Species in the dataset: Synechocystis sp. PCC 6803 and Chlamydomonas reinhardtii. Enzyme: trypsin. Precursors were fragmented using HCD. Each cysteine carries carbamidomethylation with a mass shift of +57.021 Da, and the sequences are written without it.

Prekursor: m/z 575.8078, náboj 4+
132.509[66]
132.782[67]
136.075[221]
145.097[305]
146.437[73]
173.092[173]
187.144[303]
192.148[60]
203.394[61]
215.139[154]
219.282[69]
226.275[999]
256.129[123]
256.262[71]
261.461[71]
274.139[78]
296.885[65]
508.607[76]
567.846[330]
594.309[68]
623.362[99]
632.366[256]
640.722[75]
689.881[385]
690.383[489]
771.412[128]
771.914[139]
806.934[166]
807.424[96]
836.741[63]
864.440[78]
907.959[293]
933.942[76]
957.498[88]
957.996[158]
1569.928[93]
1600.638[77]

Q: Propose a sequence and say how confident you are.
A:
1. TATLVSDAYDEPVHIFRPLR: 0.99

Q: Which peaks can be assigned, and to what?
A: 567.846 (y(9)++); 632.366 (y(10)++); 689.881 (y(11)++); 771.412 (y(12)++); 806.934 (y(13)++); 864.440 (y(14)++); 907.959 (y(15)++); 957.498 (y(16)++); 173.092 (b(2)+); 274.139 (b(3)+); 623.362 (y(10)-H2O++); 256.129 (b(3)-H2O+); 145.097 (a(2)+); 187.144 (internal TL-CO); 215.139 (internal TL); 136.075 (Imm-Y); 690.383 (y(11)++ 13C); 771.914 (y(12)++ 13C); 957.996 (y(16)++ 13C)

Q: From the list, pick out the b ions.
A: b2 and b3.

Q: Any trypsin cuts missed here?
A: None present.